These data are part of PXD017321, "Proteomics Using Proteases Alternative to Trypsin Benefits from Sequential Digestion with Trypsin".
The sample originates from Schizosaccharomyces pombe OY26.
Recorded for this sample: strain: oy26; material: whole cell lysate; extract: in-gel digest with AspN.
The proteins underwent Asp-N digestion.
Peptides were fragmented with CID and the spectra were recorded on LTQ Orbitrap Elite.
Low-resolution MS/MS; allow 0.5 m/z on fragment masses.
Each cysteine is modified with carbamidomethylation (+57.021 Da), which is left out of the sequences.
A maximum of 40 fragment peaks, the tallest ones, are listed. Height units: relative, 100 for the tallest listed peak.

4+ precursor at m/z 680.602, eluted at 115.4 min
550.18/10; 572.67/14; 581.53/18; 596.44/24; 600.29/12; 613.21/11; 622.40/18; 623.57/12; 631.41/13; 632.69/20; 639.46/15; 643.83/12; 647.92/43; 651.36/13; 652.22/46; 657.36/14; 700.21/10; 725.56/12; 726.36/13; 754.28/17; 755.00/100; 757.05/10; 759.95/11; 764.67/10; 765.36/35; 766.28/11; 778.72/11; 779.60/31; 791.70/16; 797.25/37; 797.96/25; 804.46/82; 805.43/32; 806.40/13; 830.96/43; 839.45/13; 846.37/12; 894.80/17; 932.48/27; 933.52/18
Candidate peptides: {"DNTKSAVMRIGLLEMQKFGRMFF": 0.99}
Modifications: none
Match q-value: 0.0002
Fragment ions: 600.29 [y4] | 657.36 [y5] | 804.46 [y6] | 932.48 [y7] | 797.25 [y20^3+] | 643.83 [b12^2+] | 765.36 [b14^2+] | 894.80 [b16^2+] | 805.43 [y6 isotope] | 933.52 [y7 isotope]